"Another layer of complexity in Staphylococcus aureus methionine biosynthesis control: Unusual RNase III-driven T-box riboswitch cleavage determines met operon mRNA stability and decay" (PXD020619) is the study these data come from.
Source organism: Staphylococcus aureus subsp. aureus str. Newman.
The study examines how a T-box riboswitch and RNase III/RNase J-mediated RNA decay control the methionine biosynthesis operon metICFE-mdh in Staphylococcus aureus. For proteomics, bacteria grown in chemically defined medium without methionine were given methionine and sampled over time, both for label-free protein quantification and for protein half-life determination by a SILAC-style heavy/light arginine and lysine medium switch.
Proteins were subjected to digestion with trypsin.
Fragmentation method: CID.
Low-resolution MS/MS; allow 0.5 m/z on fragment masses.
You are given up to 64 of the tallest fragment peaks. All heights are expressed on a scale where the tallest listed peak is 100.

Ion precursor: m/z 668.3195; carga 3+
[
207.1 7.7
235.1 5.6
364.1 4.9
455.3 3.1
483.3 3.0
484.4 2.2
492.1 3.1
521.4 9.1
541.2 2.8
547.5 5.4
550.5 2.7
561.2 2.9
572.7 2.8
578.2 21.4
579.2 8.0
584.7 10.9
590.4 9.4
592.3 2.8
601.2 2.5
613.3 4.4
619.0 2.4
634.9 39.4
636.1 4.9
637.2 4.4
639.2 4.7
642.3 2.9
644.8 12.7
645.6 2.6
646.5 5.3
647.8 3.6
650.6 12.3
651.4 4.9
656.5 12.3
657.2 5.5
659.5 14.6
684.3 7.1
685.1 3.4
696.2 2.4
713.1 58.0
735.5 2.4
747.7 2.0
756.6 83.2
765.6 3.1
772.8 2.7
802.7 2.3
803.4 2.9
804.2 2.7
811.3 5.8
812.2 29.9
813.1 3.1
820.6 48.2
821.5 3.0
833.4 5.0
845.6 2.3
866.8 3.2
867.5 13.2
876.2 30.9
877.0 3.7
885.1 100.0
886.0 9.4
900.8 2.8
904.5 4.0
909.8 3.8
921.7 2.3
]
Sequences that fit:
  AYEQSGVNIHAGYEAVER(+10) - 99%
Modified residues: a heavy SILAC label on R18
Calculated monoisotopic mass: 2001.9420 Da
Mass error: -2.7 ppm
Bond coverage: 12 of 17
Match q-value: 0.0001
From protein: Phosphoribosylformylglycinamidine cyclo-ligase (purM, A6QFS9)
Protein's organism: Staphylococcus aureus
Labelled peaks:
[
207.1 7.7 (?)
235.1 5.6 (b2)
364.1 4.9 (b3)
455.3 3.1 (?)
483.3 3.0 (?)
484.4 2.2 (?)
492.1 3.1 (b4)
521.4 9.1 (y9^2)
541.2 2.8 (?)
547.5 5.4 (?)
550.5 2.7 (?)
561.2 2.9 (b5-H2O)
572.7 2.8 (?)
578.2 21.4 (y10^2)
579.2 8.0 (?)
584.7 10.9 (?)
590.4 9.4 (y16^3)
592.3 2.8 (?)
601.2 2.5 (?)
613.3 4.4 (y5)
619.0 2.4 (?)
634.9 39.4 (y11^2)
636.1 4.9 (?)
637.2 4.4 (?)
639.2 4.7 (?)
642.3 2.9 (?)
644.8 12.7 (y17^3)
645.6 2.6 (?)
646.5 5.3 (?)
647.8 3.6 (?)
650.6 12.3 (?)
651.4 4.9 (?)
656.5 12.3 (?)
657.2 5.5 (?)
659.5 14.6 (?)
684.3 7.1 (y12^2)
685.1 3.4 (?)
696.2 2.4 (?)
713.1 58.0 (y13^2)
735.5 2.4 (?)
747.7 2.0 (?)
756.6 83.2 (y14^2)
765.6 3.1 (?)
772.8 2.7 (?)
802.7 2.3 (?)
803.4 2.9 (?)
804.2 2.7 (?)
811.3 5.8 (?)
812.2 29.9 (?)
813.1 3.1 (?)
820.6 48.2 (y15^2)
821.5 3.0 (?)
833.4 5.0 (y7)
845.6 2.3 (?)
866.8 3.2 (?)
867.5 13.2 (?)
876.2 30.9 (y16-H2O^2)
877.0 3.7 (?)
885.1 100.0 (y16^2)
886.0 9.4 (?)
900.8 2.8 (?)
904.5 4.0 (y8)
909.8 3.8 (?)
921.7 2.3 (?)
]